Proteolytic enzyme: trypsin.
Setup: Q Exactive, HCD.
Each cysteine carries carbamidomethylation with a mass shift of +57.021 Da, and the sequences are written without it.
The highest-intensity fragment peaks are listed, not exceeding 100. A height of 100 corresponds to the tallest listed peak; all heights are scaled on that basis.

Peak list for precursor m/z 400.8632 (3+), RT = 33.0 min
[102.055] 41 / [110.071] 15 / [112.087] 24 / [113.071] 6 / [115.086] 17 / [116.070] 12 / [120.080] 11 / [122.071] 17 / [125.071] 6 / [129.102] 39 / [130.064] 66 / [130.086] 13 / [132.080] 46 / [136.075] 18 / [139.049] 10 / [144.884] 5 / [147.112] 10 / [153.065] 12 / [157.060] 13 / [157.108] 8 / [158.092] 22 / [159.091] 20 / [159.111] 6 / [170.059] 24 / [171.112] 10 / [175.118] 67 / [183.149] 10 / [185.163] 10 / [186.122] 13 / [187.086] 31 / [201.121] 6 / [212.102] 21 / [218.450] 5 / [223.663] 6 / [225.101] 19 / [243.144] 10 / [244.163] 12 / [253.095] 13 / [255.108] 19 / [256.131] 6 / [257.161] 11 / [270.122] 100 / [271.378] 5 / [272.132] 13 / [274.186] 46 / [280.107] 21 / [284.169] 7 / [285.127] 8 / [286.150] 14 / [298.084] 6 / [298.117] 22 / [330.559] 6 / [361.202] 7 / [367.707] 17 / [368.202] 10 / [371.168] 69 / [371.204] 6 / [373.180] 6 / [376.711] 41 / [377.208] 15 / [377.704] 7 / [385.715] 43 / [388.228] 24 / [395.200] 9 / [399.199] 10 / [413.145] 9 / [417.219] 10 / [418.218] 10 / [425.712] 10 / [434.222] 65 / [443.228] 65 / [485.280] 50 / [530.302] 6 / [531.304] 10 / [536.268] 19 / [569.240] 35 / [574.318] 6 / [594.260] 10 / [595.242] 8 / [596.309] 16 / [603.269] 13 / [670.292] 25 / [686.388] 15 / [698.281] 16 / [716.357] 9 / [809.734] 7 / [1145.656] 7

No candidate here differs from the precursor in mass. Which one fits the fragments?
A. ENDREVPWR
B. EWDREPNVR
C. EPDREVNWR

B

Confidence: 99%
Assigned peaks:
102.055: a1
112.087: imm(R-NH3)
157.108: y1-H2O
158.092: y1-NH3
159.091: imm(W)
175.118: y1
243.144: y4²⁺
257.161: y2-NH3
274.186: y2
285.127: b4-H2O²⁺
298.117: b2-H2O
371.204: y3-NH3
376.711: y6-H2O²⁺
385.715: y6²⁺
388.228: y3
413.145: b3-H2O
434.222: y7-H2O²⁺
443.228: y7²⁺
485.280: y4
536.268: y8²⁺
569.240: b4-H2O
596.309: y5-H2O
698.281: b5-H2O